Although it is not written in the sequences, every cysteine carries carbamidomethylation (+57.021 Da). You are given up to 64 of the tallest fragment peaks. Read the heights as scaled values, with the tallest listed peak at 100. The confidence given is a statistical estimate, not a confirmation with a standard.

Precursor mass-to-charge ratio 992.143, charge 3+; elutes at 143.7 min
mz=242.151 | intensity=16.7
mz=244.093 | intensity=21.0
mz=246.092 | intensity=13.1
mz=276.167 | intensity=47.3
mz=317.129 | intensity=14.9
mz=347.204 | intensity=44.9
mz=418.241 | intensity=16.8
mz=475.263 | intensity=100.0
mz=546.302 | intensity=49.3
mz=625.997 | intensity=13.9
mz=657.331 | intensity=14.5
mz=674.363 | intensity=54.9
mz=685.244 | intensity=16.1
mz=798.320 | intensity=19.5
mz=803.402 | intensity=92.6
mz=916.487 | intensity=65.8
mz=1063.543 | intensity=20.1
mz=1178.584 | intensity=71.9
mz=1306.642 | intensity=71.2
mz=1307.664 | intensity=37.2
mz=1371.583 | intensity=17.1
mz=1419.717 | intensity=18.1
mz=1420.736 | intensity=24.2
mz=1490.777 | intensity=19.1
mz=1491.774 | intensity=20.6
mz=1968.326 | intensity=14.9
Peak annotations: 276.167 y2; 347.204 y3; 418.241 y4; 475.263 y5; 546.302 y6; 674.363 y7; 803.402 y8; 916.487 y9; 1063.543 y10; 1178.584 y11; 1306.642 y12; 1419.717 y13; 1490.777 y14; 685.244 b6; 798.320 b7; 1371.583 b13; 657.331 y7-NH3; 242.151 internal-LQ; 244.093 internal-QD; 246.092 internal-MN; 317.129 internal-MNA; 1491.774 y14 isotope
Peptide call: ADYM[Oxidation]GMLGTVMNALALQDFLEQAGAATR 60%; alternatively ADYMGM[Oxidation]LGTVMNALALQDFLEQAGAATR 35%
Measured neutral mass: 2973.407 Da

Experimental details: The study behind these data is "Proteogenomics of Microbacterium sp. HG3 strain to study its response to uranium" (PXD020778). The origin of the sample is Microbacterium sp. Recorded for this sample: strain: HG3. Digested with trypsin. Mass spectrometer used: Q Exactive HF.